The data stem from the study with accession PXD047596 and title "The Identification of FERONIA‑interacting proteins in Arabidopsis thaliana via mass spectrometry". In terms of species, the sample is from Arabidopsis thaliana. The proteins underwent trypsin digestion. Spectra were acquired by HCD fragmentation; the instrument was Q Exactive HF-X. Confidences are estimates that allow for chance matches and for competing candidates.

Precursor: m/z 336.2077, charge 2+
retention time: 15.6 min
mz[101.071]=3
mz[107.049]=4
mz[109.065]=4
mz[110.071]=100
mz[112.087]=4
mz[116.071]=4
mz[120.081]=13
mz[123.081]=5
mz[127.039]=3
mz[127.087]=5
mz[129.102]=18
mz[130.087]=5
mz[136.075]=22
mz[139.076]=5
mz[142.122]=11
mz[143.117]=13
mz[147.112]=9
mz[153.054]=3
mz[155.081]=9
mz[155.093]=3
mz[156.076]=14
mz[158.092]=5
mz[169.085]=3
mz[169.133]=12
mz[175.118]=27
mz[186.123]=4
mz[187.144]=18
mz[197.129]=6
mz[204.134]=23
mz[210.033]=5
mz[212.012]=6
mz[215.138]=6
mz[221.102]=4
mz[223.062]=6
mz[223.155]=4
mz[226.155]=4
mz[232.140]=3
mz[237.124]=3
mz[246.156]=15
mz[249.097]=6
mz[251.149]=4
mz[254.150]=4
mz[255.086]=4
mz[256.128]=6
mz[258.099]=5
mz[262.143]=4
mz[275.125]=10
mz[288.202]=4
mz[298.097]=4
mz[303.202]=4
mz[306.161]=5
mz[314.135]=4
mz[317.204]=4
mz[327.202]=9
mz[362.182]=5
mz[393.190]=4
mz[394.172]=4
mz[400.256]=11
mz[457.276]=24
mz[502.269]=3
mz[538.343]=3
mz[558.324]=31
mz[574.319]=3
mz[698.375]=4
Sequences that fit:
1) ITGPVGK [possible, 50%]
2) LTGPVGK [possible, 50%]
Precursor neutral mass: 670.401 Da
Peaks accounted for (top candidate): 129.102 -> y_1-H2O | 130.087 -> y_1-NH3 | 147.112 -> y_1 | 186.123 -> y_2-H2O | 187.144 -> a_2 | 197.129 -> b_2-H2O | 204.134 -> y_2 | 215.138 -> b_2 | 254.150 -> b_3-H2O | 256.128 -> int TGP | 303.202 -> y_3 | 327.202 -> precursor-H2O++ | 400.256 -> y_4 | 457.276 -> y_5 | 558.324 -> y_6